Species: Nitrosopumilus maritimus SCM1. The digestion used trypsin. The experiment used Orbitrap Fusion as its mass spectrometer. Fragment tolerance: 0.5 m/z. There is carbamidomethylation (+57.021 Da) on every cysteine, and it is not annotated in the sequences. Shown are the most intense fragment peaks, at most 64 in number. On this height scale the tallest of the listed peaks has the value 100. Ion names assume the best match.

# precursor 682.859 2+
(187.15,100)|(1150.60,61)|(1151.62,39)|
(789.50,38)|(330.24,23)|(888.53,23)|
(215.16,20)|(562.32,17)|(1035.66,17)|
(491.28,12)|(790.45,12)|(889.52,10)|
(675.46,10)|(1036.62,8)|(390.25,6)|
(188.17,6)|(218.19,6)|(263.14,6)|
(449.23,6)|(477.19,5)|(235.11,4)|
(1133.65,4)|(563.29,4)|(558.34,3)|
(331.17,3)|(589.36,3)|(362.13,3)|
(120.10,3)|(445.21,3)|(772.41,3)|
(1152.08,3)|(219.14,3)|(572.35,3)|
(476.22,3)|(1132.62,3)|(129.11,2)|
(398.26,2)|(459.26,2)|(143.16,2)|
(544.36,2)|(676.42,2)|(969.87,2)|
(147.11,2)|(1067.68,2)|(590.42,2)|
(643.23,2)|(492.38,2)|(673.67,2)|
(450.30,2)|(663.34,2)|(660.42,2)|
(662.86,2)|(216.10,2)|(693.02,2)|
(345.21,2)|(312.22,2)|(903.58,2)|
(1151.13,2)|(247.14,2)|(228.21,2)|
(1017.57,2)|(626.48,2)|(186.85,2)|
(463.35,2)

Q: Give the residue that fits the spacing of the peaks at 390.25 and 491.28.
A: The observed gap, 101.03, agrees with the residue mass of threonine (T), 101.05.

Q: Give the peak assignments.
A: 147.11 [y1] | 218.19 [y2] | 390.25 [y4] | 491.28 [y5] | 562.32 [y6] | 675.46 [y7] | 789.50 [y8] | 888.53 [y9] | 1035.66 [y10] | 1150.60 [y11] | 215.16 [b2] | 330.24 [b3] | 477.19 [b4] | 129.11 [y1-H2O] | 544.36 [y6-H2O] | 772.41 [y8-NH3] | 1017.57 [y10-H2O] | 1132.62 [y11-H2O] | 1133.65 [y11-NH3] | 312.22 [b3-H2O] | 459.26 [b4-H2O] | 558.34 [b5-H2O] | 187.15 [a2] | 449.23 [a4] | 120.10 [immonium F] | 492.38 [y5+i] | 563.29 [y6+i] | 676.42 [y7+i] | 790.45 [y8+i] | 889.52 [y9+i] | 1036.62 [y10+i]

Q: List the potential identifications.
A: TIDFVNLATGDAK (confidence 99%)

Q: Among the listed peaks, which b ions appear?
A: b2, b3 and b4.